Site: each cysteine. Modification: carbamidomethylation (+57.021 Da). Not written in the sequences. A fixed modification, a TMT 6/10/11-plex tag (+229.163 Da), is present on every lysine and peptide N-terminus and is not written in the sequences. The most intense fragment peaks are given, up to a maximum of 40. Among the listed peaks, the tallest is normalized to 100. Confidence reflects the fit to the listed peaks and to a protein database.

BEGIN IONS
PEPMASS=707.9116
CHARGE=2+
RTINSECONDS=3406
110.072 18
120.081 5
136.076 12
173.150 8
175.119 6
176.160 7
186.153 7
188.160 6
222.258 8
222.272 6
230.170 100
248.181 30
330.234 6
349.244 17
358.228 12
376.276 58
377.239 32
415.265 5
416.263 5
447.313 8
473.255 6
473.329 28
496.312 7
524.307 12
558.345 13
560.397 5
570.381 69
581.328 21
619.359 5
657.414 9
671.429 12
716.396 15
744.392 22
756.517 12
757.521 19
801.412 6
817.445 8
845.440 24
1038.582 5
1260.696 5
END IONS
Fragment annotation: immonium F 120.081, immonium Y 136.076, whole tag 230.170, a1 349.244, y1 376.276, b1 377.239, y2 473.329, a2 496.312, b2 524.307, y3 570.381, b3 581.328, y4 671.429, a4 716.396, b4 744.392, a5 817.445, b5 845.440, y7 1038.582
Proposed peptide: FFGYTPPK (high, 99%)
Chemical formula: C65[13C]8H105N11[15N]2O15; Share of listed intensity explained: 68%; From protein: Histidine-rich glycoprotein (Hrg, Q9ESB3); Protein positions: 518-525; Measured neutral mass: 1413.809 Da
Probably mixed in: QLSVPVIAK (2+), giving y2 447.313, b3 558.345, y3 560.397, b4 657.414, y5 756.517

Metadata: Derived from Mus musculus. The study examines how protein isoform usage in the mouse heart changes with age and with isoproterenol-induced pathological hypertrophy, compared with the fetal gene program. Adult and aged mice of both sexes received saline or isoproterenol by osmotic pump for 7 or 14 days. Left ventricle proteomes were multiplexed with TMT 10-plex. Left ventricles homogenized and sonicated, trypsin digested, TMT 10-plex labelled, high-pH reversed-phase fractionated; nanoLC on Easy-nLC, 120 min gradient, Q-Exactive HF DDA top 15. Experimental condition: strain: C57BL/6J; material: heart left ventricle. Proteins were subjected to digestion with trypsin. Fragmentation was done with HCD.